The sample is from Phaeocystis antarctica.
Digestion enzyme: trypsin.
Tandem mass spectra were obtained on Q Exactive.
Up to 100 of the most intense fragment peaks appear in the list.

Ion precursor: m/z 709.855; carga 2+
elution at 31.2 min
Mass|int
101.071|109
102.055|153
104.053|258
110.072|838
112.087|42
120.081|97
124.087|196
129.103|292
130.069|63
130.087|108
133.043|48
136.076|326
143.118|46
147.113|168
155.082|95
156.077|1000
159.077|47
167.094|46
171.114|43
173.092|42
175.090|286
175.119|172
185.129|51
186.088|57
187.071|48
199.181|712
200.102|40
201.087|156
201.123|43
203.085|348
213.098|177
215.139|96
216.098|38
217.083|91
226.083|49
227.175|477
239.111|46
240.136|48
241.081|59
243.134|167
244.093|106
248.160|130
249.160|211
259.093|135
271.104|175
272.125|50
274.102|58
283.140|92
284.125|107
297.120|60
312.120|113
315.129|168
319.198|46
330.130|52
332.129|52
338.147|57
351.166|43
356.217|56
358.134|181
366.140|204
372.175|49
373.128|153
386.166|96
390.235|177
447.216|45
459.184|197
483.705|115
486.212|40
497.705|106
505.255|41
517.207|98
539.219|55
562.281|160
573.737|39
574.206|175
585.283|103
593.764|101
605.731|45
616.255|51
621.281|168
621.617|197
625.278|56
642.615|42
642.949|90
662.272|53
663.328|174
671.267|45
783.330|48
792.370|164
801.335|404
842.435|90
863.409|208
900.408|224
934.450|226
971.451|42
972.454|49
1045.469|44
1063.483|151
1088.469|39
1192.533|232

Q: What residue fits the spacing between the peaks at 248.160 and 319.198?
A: The observed gap, 71.038, agrees with the residue mass of alanine (A), 71.037.

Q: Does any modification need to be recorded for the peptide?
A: None to report.

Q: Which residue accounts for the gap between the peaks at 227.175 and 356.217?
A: That is a gap of 129.042, so it matches glutamate (E) (residue mass 129.043).

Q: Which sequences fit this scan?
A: LLEEAAETGDAATK
Conf.: near certain, 99%

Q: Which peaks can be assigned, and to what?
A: 199.18 (a2), 227.18 (b2), 129.10 (y1-18), 1192.53 (y12), 934.45 (y10), 863.41 (y9), 390.24 (y4), 663.33 (y7), 147.11 (y1), 315.13 (internal GDAA), 792.37 (y8), 562.28 (y6), 102.06 (immonium E), 1063.48 (y11), 248.16 (y2), 312.12 (internal EEA-18), 130.09 (y1-17), 244.09 (internal GDA), 274.10 (internal TGD), 356.22 (b3), 330.13 (internal EEA), 272.13 (internal EAA), 372.18 (internal LEE), 319.20 (y3), 1045.47 (y11-18), 505.26 (y5)

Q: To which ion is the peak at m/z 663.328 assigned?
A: Assignment for m/z 663.328: y7, i.e. the last 7 residues (TGDAATK), charge 1+.

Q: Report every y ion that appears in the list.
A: y1, y2, y3, y4, y5, y6, y7, y8, y9, y10, y11 and y12.